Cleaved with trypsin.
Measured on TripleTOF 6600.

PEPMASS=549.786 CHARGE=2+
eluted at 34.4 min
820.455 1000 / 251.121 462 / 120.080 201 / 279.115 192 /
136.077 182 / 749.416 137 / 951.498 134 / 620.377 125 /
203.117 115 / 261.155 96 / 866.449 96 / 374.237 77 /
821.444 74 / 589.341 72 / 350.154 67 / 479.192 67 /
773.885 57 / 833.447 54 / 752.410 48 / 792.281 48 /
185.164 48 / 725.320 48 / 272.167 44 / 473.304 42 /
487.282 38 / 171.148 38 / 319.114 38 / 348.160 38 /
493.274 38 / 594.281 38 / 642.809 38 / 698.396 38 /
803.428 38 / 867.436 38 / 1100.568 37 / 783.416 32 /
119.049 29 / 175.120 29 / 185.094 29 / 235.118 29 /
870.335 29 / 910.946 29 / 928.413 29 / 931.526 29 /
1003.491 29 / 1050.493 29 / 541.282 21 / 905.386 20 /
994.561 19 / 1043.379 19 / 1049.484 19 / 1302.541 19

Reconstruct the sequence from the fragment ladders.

The precursor sits at m/z 549.786 with charge 2+, so the neutral mass is 1097.557 Da.

y ions, from the C-terminus, starting at water plus a proton (19.018):
y2 261.155: +242.137 = a gap (could be E + L/I, or K + N, in either order)
y3 374.237: +113.082 = L/I
y4 473.304: +99.067 = V
y5 620.377: +147.073 = F
y6 749.416: +129.039 = E
y7 820.455: +71.039 = A
y8 951.498: +131.043 = M
Last y -> MH+ (whole peptide): 147.07 = F

We read the b series from the N-terminus, starting from a proton (1.007):
b2 279.115: +278.108 = a gap (could be D + Y, or F + M, in either order)
b3 350.154: +71.039 = A
b4 479.192: +129.038 = E
b6 725.320: +246.128 = a gap (could be F + V, in either order)
MH+ less water exceeds the last b ion by 355.23, corresponding to a gap that this step does not resolve

What the steps support is FMAEFVL[242.137]; they leave the rest open. L stands for leucine or isoleucine, which have the same mass.

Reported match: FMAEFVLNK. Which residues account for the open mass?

242.137 Da is NK, whose residues add up to 242.138.
Peptide mass: 1097.558 Da (calculated).

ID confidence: 99%
Peak annotations:
ion	m/z
F immonium	120.080
a2	251.121
y2	261.155
b2	279.115
b3	350.154
y3	374.237
y4	473.304
b4	479.192
precursor-NH3(2+)	541.282
y5	620.377
b6	725.320
y6	749.416
y7-NH3	803.428
y7	820.455
y8	951.498